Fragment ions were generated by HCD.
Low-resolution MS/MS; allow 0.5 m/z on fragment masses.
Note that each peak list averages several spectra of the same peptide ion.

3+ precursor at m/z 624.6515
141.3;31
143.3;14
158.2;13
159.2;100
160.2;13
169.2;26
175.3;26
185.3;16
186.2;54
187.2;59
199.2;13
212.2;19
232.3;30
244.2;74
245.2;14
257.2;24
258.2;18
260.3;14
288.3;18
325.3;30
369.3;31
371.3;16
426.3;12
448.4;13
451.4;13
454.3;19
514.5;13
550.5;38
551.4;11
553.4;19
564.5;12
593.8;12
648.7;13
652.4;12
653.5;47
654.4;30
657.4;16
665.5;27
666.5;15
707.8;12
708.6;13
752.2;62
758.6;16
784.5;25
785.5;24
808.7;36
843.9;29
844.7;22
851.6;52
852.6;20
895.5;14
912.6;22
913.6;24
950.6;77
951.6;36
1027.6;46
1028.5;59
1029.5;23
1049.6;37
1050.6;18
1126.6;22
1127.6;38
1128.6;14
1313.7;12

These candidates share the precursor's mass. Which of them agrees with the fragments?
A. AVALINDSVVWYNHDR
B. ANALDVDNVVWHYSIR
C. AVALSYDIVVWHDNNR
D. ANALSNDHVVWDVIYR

D, peptide ANALSNDHVVWDVIYR. Ion matches (b and y): 3 for A, 8 for B, 2 for C and 16 for D.

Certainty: 0.99
Annotation:
| m/z | ion |
|---|---|
| 158.2 | a2 or y1-NH3 |
| 159.2 | imm(W) |
| 175.3 | y1 |
| 186.2 | b2 |
| 257.2 | b3 |
| 426.3 | y6^2+ |
| 451.4 | y3 |
| 550.5 | y4 |
| 551.4 | y4 13C |
| 553.4 | b6-H2O |
| 593.8 | y9^2+ |
| 665.5 | y5 |
| 666.5 | y5 13C |
| 708.6 | y11^2+ |
| 752.2 | y12^2+ |
| 808.7 | y13^2+ |
| 843.9 | y14^2+ |
| 851.6 | y6 |
| 852.6 | y6 13C |
| 950.6 | y7 |
| 951.6 | y7 13C |
| 1049.6 | y8 |
| 1050.6 | y8 13C |